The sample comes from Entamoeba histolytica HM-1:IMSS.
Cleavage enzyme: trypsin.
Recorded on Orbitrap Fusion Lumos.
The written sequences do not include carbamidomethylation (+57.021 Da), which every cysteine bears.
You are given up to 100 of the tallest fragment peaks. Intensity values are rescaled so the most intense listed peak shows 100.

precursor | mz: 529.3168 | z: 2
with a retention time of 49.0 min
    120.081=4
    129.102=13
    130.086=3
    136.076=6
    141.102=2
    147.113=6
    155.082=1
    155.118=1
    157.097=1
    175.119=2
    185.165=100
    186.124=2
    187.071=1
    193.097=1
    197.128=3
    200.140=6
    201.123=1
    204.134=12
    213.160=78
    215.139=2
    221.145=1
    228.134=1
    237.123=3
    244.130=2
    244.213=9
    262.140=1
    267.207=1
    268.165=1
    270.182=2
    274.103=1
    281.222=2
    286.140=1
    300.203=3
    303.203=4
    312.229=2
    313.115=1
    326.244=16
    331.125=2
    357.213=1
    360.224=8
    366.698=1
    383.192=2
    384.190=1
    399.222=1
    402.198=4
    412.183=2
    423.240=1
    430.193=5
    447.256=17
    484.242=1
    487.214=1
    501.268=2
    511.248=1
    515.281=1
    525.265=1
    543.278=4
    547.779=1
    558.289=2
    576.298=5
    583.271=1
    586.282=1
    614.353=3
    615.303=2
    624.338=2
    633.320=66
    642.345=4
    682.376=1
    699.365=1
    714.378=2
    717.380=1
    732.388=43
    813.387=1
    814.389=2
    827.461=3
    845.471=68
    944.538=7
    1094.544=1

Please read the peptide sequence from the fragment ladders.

Precursor record: m/z 529.3168 | charge 2+ | neutral mass 1056.619 Da.

y ladder, read from the C-terminal end, beginning with water plus a proton (19.018):
y1 147.113: +128.095 = K
y2 204.134: +57.021 = G
y3 303.203: +99.069 = V
y4 360.224: +57.021 = G
y5 447.256: +87.032 = S
y6 576.298: +129.042 = E
y7 633.320: +57.022 = G
y8 732.388: +99.068 = V
y9 845.471: +113.083 = L/I
y10 944.538: +99.067 = V
The last y ion falls 113.09 short of MH+, which corresponds to L/I

b series, N-terminal end first, starting from the mass of a proton (1.007):
b2 213.160: +212.153 = a gap that may be L/I + V (this step gives no order)
b3 326.244: +113.084 = L/I

Matched peptide: IVLVGESGVGK. Calculated mass: 1056.618 Da. The ladders do not distinguish L from I.

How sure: very high, 99%
Ion assignments:
  129.102 y1-H2O
  130.086 y1-NH3
  147.113 y1
  157.097 VG internal
  185.165 a2
  186.124 y2-H2O
  187.071 GE internal
  204.134 y2
  213.160 b2
  244.130 SGV internal
  270.182 LVG internal
  274.103 GES internal
  286.140 VGE internal
  303.203 y3
  312.229 VLV internal
  326.244 b3
  331.125 GESG internal
  360.224 y4
  366.698 y8++
  399.222 LVGE internal
  423.240 y9++
  447.256 y5
  558.289 y6-H2O
  576.298 y6
  615.303 y7-H2O
  633.320 y7
  714.378 y8-H2O
  732.388 y8
  827.461 y9-H2O
  845.471 y9
  944.538 y10